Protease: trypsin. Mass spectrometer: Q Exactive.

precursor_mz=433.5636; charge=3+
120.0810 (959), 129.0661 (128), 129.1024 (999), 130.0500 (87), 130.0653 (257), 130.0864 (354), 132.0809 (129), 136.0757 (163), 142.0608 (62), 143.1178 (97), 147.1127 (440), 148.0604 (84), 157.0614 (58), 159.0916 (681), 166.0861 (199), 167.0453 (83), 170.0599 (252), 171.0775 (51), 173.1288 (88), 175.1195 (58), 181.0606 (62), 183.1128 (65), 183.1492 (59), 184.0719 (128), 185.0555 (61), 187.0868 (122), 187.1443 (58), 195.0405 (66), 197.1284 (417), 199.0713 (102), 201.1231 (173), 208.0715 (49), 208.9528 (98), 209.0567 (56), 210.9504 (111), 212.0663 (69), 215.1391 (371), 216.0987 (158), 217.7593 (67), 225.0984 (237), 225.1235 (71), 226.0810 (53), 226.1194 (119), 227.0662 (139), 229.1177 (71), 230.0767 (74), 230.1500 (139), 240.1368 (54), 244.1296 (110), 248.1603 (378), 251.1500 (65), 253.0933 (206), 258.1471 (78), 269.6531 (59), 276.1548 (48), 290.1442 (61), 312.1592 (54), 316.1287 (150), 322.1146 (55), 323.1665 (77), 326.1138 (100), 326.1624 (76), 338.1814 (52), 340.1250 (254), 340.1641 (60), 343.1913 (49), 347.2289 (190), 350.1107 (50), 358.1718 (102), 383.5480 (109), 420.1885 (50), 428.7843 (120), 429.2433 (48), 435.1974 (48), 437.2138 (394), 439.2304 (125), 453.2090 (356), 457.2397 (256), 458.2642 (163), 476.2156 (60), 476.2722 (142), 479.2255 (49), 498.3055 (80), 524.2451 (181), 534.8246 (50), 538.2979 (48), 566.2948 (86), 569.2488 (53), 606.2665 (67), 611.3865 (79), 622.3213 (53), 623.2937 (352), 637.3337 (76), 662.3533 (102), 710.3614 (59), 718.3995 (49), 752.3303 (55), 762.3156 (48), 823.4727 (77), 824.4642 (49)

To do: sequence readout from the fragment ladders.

For precursor m/z 433.5636 and charge 3+: neutral mass 1297.669 Da.

Beginning at water plus a proton (19.018), read the y ions from the C-terminus:
y1 147.1127: +128.0949 = K
y2 248.1603: +101.0476 = T
y3 347.2289: +99.0686 = V
y4 476.2722: +129.0433 = E
y5 662.3533: +186.0811 = W
From the last y ion to the whole peptide (MH+): 636.32 = a gap that this step does not resolve

b ladder (N-terminus first), start = proton (1.007):
b2 201.1231: +200.1158 = a gap that could be L/I + S, or T + V
b3 338.1814: +137.0583 = H
b4 453.2090: +115.0276 = D
b5 566.2948: +113.0858 = L/I
b6 637.3337: +71.0389 = A

Combined: [gap 200.1158]HDLAWEVTK. These steps give only the mass of each gap. L stands for leucine or isoleucine, which have the same mass.

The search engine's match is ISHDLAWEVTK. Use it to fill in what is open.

200.1158 Da is IS, whose residues add up to 200.116.
Calculated mass 1297.667 Da; observed 1297.669 Da.

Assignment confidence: 99%
Ions assigned:
mz,ion
129.1024,y1-18
130.0864,y1-17
147.1127,y1
159.0916,W immonium
173.1288,a2
183.1128,b2-18
201.1231,b2
230.1500,y2-18
248.1603,y2
322.1146,internal SHD-18
323.1665,y5-17^2
338.1814,b3
340.1250,internal SHD
347.2289,y3
435.1974,b4-18
437.2138,internal HDLA
453.2090,b4
458.2642,y4-18
476.2722,y4
538.2979,a5
566.2948,b5
637.3337,b6
662.3533,y5